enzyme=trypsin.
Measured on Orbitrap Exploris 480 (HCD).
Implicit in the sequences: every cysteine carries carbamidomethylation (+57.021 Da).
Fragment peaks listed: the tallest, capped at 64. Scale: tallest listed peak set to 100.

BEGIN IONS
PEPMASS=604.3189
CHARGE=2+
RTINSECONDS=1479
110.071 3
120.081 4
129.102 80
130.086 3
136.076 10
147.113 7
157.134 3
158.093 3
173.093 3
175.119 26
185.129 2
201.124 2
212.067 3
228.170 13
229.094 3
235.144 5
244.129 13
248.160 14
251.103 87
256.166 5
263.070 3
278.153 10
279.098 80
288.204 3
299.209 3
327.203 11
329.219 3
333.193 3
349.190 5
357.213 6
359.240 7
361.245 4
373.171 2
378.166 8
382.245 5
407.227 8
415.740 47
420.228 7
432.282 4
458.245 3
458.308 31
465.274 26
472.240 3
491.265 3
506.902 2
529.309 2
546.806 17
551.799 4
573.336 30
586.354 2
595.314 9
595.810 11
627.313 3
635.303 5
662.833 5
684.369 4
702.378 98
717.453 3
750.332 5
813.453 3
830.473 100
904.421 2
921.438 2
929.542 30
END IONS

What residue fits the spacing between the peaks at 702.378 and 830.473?
The spacing comes out at 128.095. That corresponds to lysine (K), residue mass 128.095.

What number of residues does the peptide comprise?
Number of residues: 10.

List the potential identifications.
1) DYVKEDVAIR (prob. 0.99)

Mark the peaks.
immonium Y 136.076
int. AI-CO 157.134
y1-NH3 158.093
y1 175.119
int. AI 185.129
int. VK 228.170
a2 251.103
b2 279.098
y2 288.204
int. VKE 357.213
y3 359.240
int. KED 373.171
b3 378.166
y7-NH3++ 407.227
y7++ 415.740
y4 458.308
y8++ 465.274
int. VKED 472.240
y9++ 546.806
y5 573.336
prec-H2O++ 595.314
prec-NH3++ 595.810
b5 635.303
y6-H2O 684.369
y6 702.378
b6 750.332
y7-NH3 813.453
y7 830.473
y8 929.542

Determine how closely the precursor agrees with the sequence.
The calculated m/z equals 604.3195; accordingly, the error equals -1.0 ppm.

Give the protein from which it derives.
Small ribosomal subunit protein uS3 (rpsC, A0A2A2UIE7, Streptomyces albidoflavus), residues 30 to 39 (other genes whose proteins hold it: 1).

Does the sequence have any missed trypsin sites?
Yes, 1: after K4.

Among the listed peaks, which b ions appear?
b2, b3, b5 and b6.